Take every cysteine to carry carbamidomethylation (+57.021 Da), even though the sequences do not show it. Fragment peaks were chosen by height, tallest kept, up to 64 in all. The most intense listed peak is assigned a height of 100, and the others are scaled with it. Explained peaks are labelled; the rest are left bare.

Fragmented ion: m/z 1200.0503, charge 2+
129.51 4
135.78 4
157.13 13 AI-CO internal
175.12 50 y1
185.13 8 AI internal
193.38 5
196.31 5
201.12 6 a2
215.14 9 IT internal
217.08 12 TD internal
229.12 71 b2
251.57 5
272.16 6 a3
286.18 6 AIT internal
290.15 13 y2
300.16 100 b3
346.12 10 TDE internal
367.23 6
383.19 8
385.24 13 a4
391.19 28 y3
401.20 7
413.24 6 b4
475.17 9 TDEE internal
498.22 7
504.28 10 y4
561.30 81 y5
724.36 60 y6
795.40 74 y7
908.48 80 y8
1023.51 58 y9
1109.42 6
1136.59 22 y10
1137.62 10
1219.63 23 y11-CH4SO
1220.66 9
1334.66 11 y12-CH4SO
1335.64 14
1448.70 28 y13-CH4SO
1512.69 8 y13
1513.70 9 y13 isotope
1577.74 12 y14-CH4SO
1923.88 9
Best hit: LDAITDEENDM(ox)LDLAYGLTDR
Match confidence: 99%
Chemical formula: C100H159N25O41S
Calculated monoisotopic mass: 2398.0846 Da
Precursor error: +0.6 ppm
Matched intensity: 89%
Backbone bonds with an ion: 14 of 20
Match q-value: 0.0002
Observed mass: 2398.086 Da
Stretches of unproven order: L1-D2, T5-E8, N9-M11

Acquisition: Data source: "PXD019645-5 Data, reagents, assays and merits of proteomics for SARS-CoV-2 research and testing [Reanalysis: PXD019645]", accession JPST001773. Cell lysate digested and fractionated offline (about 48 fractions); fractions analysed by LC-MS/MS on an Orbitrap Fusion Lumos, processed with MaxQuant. The digesting enzyme was trypsin. Instrument for these spectra: Orbitrap Fusion Lumos.